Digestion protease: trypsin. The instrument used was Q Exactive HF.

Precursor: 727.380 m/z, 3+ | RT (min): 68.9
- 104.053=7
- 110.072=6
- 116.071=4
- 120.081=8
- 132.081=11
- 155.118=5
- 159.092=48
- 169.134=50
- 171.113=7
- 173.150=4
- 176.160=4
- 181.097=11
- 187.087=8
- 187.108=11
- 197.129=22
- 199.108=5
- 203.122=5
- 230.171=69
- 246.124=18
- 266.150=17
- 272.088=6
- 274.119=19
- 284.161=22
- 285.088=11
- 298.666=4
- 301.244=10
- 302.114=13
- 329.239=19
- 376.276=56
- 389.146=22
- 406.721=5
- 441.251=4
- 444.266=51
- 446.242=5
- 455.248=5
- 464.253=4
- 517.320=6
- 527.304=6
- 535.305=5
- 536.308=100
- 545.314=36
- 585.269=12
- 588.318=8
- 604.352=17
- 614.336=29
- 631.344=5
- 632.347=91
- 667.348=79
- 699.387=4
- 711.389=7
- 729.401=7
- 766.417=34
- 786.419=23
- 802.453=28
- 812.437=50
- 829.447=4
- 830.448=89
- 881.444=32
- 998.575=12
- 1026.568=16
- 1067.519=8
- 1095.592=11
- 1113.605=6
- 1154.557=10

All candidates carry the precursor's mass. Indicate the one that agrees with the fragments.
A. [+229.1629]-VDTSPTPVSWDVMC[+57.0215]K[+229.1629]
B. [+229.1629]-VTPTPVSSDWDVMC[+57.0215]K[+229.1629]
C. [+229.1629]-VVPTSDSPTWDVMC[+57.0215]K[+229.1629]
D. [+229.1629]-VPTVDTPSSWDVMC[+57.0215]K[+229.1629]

A ([+229.1629]-VDTSPTPVSWDVMC[+57.0215]K[+229.1629]). Count the b and y ions that match: 15 for A, 9 for B, 8 for C and 10 for D.

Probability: 0.99
Annotation:
| m/z | ion |
|---|---|
| 376.276 | y1 |
| 536.308 | y2 |
| 667.348 | y3 |
| 766.417 | y4 |
| 881.444 | y5 |
| 1067.519 | y6 |
| 1154.557 | y7 |
| 329.239 | b1 |
| 444.266 | b2 |
| 545.314 | b3 |
| 632.347 | b4 |
| 729.401 | b5 |
| 830.448 | b6 |
| 1026.568 | b8 |
| 1113.605 | b9 |
| 527.304 | b3-H2O |
| 614.336 | b4-H2O |
| 711.389 | b5-H2O |
| 812.437 | b6-H2O |
| 1095.592 | b9-H2O |
| 301.244 | a1 |
| 517.320 | a3 |
| 604.352 | a4 |
| 802.453 | a6 |
| 998.575 | a8 |
| 169.134 | int PV-CO |
| 171.113 | int PT-CO |
| 181.097 | int PT-H2O |
| 187.108 | int VS |
| 197.129 | int PV |
| 199.108 | int PT |
| 246.124 | int SW-CO |
| 266.150 | int PVS-H2O |
| 274.119 | int SW |
| 284.161 | int PVS |
| 302.114 | int WD |
| 389.146 | int SWD |
| 585.269 | int PVSWD |
| 104.053 | M immonium |
| 159.092 | W immonium |
| 230.171 | whole tag |